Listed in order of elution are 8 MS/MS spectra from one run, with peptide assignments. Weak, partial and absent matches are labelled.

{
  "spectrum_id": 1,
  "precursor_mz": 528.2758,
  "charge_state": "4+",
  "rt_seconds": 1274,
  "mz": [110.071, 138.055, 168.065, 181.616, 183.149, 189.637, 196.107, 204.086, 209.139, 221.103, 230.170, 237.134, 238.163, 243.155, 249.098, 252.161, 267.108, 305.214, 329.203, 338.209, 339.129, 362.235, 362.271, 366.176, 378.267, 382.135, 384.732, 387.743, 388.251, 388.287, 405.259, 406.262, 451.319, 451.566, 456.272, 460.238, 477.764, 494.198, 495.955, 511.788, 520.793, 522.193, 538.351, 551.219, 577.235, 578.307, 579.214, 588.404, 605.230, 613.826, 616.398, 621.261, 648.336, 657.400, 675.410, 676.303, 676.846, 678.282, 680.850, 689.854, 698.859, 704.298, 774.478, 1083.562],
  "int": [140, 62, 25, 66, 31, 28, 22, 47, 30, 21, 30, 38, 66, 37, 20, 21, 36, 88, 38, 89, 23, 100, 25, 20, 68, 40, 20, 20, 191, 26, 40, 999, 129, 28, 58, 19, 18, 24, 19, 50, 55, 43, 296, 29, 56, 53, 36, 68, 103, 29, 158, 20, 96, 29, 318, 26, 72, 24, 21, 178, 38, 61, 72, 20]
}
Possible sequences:
* [TMTpro]-TPLTS[Phospho]ADEHVHSK[TMTpro] - 95%
Fragment ions:
* 451.319 = y1
* 538.351 = y2
* 675.410 = y3
* 338.209 = y3^2
* 774.478 = y4
* 387.743 = y4^2
* 456.272 = y5^2
* 520.793 = y6^2
* 578.307 = y7^2
* 613.826 = y8^2
* 406.262 = b1
* 616.398 = b3
* 657.400 = y3-18
* 329.203 = y3-18^2
* 511.788 = y6-18^2
* 648.336 = y9-98^2
* 698.859 = y10-98^2
* 378.267 = a1
* 588.404 = a3
* 209.139 = HV-28 internal
* 237.134 = HV internal
* 249.098 = EH-18 internal
* 267.108 = EH internal
* 366.176 = EHV internal
* 382.135 = LTS[Phospho] internal
* 110.071 = immonium H
* 305.214 = tag ion

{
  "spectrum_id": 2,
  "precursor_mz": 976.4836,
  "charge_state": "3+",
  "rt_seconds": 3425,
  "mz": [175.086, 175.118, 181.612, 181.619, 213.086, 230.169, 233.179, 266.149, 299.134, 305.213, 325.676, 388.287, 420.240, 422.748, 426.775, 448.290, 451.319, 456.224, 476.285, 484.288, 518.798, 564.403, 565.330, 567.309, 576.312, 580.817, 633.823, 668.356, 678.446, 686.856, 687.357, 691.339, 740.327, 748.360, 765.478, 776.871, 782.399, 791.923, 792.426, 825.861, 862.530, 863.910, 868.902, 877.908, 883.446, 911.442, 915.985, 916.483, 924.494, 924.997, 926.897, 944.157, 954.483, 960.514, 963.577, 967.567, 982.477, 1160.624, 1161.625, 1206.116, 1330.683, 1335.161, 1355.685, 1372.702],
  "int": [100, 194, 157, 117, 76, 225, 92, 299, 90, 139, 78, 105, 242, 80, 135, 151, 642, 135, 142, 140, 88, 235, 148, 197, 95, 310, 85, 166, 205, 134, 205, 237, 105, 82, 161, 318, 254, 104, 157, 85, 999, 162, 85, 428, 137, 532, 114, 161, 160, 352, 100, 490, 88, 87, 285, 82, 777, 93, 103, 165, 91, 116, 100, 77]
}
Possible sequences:
* [TMTpro]-DFTNEAPPAPLPDASASPLS[Phospho]PHRR - 80%
* [TMTpro]-DFTNEAPPAPLPDASAS[Phospho]PLSPHRR - 10%
The fragments leave the site open.
Fragment ions for the first candidate:
* 175.118 = y1
* 565.330 = y4
* 420.240 = b1
* 567.309 = b2
* 668.356 = b3
* 782.399 = b4
* 911.442 = b5
* 982.477 = b6
* 422.748 = y7-98^2
* 1160.624 = y11-98
* 580.817 = y11-98^2
* 1372.702 = y13-98
* 686.856 = y13-98^2
* 791.923 = y15-98^2
* 924.494 = y18-98^2
* 883.446 = a5
* 954.483 = a6
* 266.149 = APP internal
* 476.285 = PPAPL internal
* 305.213 = tag ion
* 687.357 = y13-98^2 13C
* 792.426 = y15-98^2 13C
* 924.997 = y18-98^2 13C
* 1161.625 = y11-98 13C

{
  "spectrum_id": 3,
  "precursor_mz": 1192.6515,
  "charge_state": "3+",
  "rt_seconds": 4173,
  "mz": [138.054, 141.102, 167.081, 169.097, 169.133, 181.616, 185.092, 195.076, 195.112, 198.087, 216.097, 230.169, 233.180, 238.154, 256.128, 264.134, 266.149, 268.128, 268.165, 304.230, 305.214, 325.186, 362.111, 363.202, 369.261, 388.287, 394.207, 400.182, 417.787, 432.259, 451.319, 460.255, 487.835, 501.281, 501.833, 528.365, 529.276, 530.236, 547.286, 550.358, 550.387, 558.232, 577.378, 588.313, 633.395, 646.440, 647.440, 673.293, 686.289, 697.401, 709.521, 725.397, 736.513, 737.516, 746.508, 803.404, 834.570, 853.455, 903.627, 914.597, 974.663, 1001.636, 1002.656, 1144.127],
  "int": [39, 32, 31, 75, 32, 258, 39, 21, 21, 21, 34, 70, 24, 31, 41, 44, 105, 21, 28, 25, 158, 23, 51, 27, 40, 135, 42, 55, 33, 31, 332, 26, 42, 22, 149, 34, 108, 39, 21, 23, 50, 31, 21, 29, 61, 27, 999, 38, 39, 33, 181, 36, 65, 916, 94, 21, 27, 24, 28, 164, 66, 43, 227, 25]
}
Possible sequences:
* [TMTpro]-K[TMTpro]PPAPPS[Phospho]PVQSQSPSTNWSPAVPVK[TMTpro] - 75%
* [TMTpro]-K[TMTpro]PPAPPSPVQSQS[Phospho]PSTNWSPAVPVK[TMTpro] - 5%
The fragments leave the site open.
Fragment ions for the first candidate:
* 451.319 = y1
* 550.387 = y2
* 647.440 = y3
* 746.508 = y4
* 914.597 = y6
* 1001.636 = y7
* 737.516 = b1
* 369.261 = b1^2
* 834.570 = b2
* 417.787 = b2^2
* 1002.656 = b4
* 501.833 = b4^2
* 550.358 = b5^2
* 633.395 = b7-98^2
* 709.521 = a1
* 903.627 = a3
* 974.663 = a4
* 141.102 = PA-28 internal
* 167.081 = SP-18 internal
* 169.097 = PA internal
* 185.092 = SP internal
* 195.112 = PP internal
* 198.087 = QS-18 internal
* 216.097 = QS internal
* 256.128 = SPA internal
* 266.149 = PPA internal
* 268.165 = PAV internal
* 325.186 = PVQ internal
* 362.111 = PPS[Phospho] internal
* 363.202 = PPAP internal
* 400.182 = SQSP internal
* 460.255 = PPAPP internal
* 558.232 = PPS[Phospho]PV internal
* 673.293 = PSTNWS internal
* 686.289 = PPS[Phospho]PVQ internal
* 305.214 = tag ion

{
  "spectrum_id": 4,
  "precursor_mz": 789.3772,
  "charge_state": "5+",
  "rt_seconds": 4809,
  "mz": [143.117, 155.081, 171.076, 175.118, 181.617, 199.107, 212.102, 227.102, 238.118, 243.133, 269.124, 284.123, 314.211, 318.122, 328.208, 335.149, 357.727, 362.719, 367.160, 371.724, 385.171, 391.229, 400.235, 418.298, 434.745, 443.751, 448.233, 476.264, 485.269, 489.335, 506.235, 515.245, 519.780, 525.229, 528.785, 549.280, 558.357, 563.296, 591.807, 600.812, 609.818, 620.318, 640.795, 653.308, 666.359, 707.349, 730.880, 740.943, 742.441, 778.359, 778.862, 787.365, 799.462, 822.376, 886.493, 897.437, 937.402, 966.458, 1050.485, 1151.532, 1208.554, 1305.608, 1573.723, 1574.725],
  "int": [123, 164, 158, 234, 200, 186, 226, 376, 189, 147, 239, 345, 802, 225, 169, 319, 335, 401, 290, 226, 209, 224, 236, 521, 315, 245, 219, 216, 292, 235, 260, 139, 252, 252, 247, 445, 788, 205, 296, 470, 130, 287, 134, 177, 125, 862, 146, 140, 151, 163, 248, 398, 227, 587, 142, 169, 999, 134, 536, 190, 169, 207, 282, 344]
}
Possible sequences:
* [TMTpro]-LAS[Phospho]PSGSTSSGLEVVAPEGTSAPGGGPGTLDDSATIC[Carbamidomethyl]R - 99%
Fragment ions:
* 175.118 = y1
* 335.149 = y2
* 448.233 = y3
* 549.280 = y4
* 620.318 = y5
* 707.349 = y6
* 822.376 = y7
* 937.402 = y8
* 1050.485 = y9
* 1151.532 = y10
* 1208.554 = y11
* 1305.608 = y12
* 653.308 = y12^2
* 1573.723 = y16
* 787.365 = y16^2
* 418.298 = b1
* 489.335 = b2
* 897.437 = b6
* 318.122 = y2-17
* 778.359 = y16-18^2
* 558.357 = b3-98
* 742.441 = b5-98
* 799.462 = b6-98
* 886.493 = b7-98
* 966.458 = b7-18
* 155.081 = PG internal
* 199.107 = PE-28 internal
* 212.102 = PGG internal
* 227.102 = PE internal
* 243.133 = LE internal
* 269.124 = PGGG internal
* 284.123 = PEG internal
* 385.171 = PEGT internal
* 778.862 = y16-18^2 13C
* 1574.725 = y16 13C

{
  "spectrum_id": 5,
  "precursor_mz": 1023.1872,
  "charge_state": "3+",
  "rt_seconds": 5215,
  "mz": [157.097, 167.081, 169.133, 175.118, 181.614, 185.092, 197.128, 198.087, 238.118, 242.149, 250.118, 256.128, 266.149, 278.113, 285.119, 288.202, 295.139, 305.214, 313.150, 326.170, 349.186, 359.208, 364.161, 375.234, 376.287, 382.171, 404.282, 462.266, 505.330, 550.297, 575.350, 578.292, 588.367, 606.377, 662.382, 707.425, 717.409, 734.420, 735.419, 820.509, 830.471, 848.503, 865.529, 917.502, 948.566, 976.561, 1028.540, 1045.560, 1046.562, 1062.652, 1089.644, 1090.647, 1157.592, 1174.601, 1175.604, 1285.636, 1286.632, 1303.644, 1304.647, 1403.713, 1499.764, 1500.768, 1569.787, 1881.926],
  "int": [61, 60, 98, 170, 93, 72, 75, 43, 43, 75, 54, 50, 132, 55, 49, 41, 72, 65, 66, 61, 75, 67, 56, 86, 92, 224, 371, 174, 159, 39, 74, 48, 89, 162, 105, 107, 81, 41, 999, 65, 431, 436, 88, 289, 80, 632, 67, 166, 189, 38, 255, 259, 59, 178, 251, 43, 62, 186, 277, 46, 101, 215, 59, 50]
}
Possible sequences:
* [TMTpro]-VTTEIQLPSQS[Phospho]PVEEQSPASLSSLR - 70%
* [TMTpro]-VTTEIQLPS[Phospho]QSPVEEQSPASLSSLR - 25%
The fragments leave the site open.
Fragment ions for the first candidate:
* 175.118 = y1
* 288.202 = y2
* 375.234 = y3
* 462.266 = y4
* 575.350 = y5
* 662.382 = y6
* 830.471 = y8
* 917.502 = y9
* 1045.560 = y10
* 1174.601 = y11
* 1303.644 = y12
* 1499.764 = y14
* 404.282 = b1
* 505.330 = b2
* 606.377 = b3
* 735.419 = b4
* 848.503 = b5
* 976.561 = b6
* 1089.644 = b7
* 1028.540 = y10-17
* 1285.636 = y12-18
* 588.367 = b3-18
* 717.409 = b4-18
* 376.287 = a1
* 707.425 = a4
* 820.509 = a5
* 948.566 = a6
* 157.097 = PS-28 internal
* 167.081 = PS-18 internal
* 169.133 = PV-28 internal
* 185.092 = PS internal
* 197.128 = PV internal
* 238.118 = SPA-18 internal
* 242.149 = IQ internal
* 256.128 = SPA internal
* 295.139 = PSQ-18 internal
* 313.150 = PSQ internal
* 326.170 = PVE internal
* 305.214 = tag ion
* 1046.562 = y10 13C
* 1090.647 = b7 13C
* 1175.604 = y11 13C
* 1286.632 = y12-18 13C
* 1304.647 = y12 13C

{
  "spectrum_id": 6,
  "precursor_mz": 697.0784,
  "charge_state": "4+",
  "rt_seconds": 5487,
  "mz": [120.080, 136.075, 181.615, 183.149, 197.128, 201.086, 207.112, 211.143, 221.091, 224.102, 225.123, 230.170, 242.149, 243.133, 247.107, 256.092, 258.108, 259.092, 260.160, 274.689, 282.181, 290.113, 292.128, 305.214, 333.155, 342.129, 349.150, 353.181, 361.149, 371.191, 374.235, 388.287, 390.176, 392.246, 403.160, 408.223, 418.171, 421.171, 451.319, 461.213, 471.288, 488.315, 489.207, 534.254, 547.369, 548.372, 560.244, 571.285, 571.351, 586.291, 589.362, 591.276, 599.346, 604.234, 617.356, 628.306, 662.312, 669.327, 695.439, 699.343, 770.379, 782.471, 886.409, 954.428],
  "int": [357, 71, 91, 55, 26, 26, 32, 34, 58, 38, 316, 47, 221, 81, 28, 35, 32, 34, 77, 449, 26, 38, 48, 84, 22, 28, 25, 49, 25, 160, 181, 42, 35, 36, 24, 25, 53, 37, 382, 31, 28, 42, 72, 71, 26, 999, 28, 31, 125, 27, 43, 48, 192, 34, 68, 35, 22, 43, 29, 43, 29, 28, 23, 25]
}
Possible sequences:
* [Acetyl]-SLQYGAEET[Phospho]PLAGSYGAADSFPK[TMTpro] - 60%
* [Acetyl]-SLQYGAEETPLAGS[Phospho]YGAADSFPK[TMTpro] - 20%
* [Acetyl]-SLQYGAEETPLAGSY[Phospho]GAADSFPK[TMTpro] - 5%
The fragments leave the site open.
Fragment ions for the first candidate:
* 451.319 = y1
* 548.372 = y2
* 274.689 = y2^2
* 695.439 = y3
* 782.471 = y4
* 243.133 = b2
* 371.191 = b3
* 534.254 = b4
* 591.276 = b5
* 662.312 = b6
* 225.123 = b2-18
* 353.181 = b3-18
* 183.149 = PL-28 internal
* 201.086 = AE internal
* 211.143 = PL internal
* 221.091 = YG internal
* 242.149 = LQ internal
* 258.108 = GAE internal
* 259.092 = EE internal
* 282.181 = PLA internal
* 292.128 = QY internal
* 349.150 = QYG internal
* 421.171 = YGAE internal
* 120.080 = immonium F
* 136.075 = immonium Y
* 305.214 = tag ion

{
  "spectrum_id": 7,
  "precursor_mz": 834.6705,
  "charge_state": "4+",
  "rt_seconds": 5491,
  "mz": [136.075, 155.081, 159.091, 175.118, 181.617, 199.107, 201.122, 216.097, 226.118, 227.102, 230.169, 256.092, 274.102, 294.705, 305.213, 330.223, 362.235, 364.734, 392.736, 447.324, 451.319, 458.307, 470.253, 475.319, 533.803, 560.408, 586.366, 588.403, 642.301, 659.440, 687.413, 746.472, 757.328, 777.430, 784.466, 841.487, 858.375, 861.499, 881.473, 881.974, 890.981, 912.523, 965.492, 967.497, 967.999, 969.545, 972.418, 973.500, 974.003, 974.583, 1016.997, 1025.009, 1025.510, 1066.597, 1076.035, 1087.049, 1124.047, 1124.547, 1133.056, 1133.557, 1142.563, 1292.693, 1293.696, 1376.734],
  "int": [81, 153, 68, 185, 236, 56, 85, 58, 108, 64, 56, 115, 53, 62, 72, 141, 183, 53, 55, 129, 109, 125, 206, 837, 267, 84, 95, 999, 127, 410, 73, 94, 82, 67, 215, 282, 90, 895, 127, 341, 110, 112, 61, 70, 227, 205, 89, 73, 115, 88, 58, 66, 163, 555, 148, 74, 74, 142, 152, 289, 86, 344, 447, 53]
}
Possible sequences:
* [TMTpro]-GLLASDLNTDGDMRVT[Phospho]PEPGAGPTQGLLR - 99%
Fragment ions:
* 175.118 = y1
* 458.307 = y4
* 586.366 = y5
* 687.413 = y6
* 784.466 = y7
* 392.736 = y7^2
* 841.487 = y8
* 912.523 = y9
* 969.545 = y10
* 1066.597 = y11
* 533.803 = y11^2
* 1292.693 = y13
* 362.235 = b1
* 475.319 = b2
* 588.403 = b3
* 659.440 = b4
* 746.472 = b5
* 861.499 = b6
* 974.583 = b7
* 881.473 = y17-98^2
* 967.497 = y19-98^2
* 1025.009 = y20-98^2
* 973.500 = b16-98^2
* 447.324 = a2
* 560.408 = a3
* 155.081 = PG internal
* 199.107 = PT internal
* 216.097 = NT internal
* 226.118 = PGA internal
* 227.102 = PE internal
* 256.092 = ASD-18 internal
* 274.102 = ASD internal
* 305.213 = tag ion
* 974.003 = b16-98^2 13C
* 1293.696 = y13 13C

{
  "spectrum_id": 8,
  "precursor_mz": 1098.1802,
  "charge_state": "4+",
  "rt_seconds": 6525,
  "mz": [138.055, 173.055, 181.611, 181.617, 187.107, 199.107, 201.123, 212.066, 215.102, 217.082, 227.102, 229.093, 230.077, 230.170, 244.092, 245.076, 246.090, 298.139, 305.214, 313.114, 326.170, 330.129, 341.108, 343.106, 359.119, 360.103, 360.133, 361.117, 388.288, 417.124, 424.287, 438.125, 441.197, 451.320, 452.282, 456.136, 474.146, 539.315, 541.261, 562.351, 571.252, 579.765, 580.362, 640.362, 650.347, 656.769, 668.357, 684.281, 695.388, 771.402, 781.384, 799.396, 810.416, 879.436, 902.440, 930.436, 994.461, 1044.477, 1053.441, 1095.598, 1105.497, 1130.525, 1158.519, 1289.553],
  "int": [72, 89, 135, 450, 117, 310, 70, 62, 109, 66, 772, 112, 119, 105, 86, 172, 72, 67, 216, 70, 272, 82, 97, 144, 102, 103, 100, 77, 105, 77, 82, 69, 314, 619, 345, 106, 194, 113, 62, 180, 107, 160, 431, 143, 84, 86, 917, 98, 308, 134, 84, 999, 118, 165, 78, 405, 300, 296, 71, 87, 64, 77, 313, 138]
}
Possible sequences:
* [TMTpro]-FSEMMNNMGGDEDVDLPEVDGADDDS[Phospho]QDS[Phospho]DDEK[TMTpro] - 90%
Fragment ions:
* 451.320 = y1
* 580.362 = y2
* 695.388 = y3
* 810.416 = y4
* 452.282 = b1
* 539.315 = b2
* 668.357 = b3
* 799.396 = b4
* 930.436 = b5
* 1044.477 = b6
* 1158.519 = b7
* 1289.553 = b8
* 562.351 = y2-18
* 879.436 = y5-98
* 994.461 = y6-98
* 650.347 = b3-18
* 781.384 = b4-18
* 424.287 = a1
* 640.362 = a3
* 771.402 = a4
* 902.440 = a5
* 1130.525 = a7
* 173.055 = GD internal
* 187.107 = DV-28 internal
* 199.107 = PE-28 internal
* 215.102 = DV internal
* 217.082 = SE internal
* 227.102 = PE internal
* 229.093 = NN internal
* 230.077 = GGD internal
* 244.092 = QD internal
* 245.076 = DE internal
* 246.090 = MN internal
* 326.170 = DLP internal
* 330.129 = DVD internal
* 359.119 = GGDE internal
* 360.103 = DED internal
* 360.133 = MNN internal
* 361.117 = MGGD internal
* 417.124 = GDED internal
* 441.197 = PEVD internal
* 305.214 = tag ion

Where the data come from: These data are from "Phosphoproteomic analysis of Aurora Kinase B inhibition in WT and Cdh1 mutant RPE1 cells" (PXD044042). Taxonomy: Homo sapiens. The sample: strain: RPE1; material: cells; tmt mix: wild type and Cdh1 mutant, barasertib and untreated. Proteins were cut into peptides with trypsin. The peptide ions were fragmented by HCD; the mass spectrometer was Orbitrap Eclipse.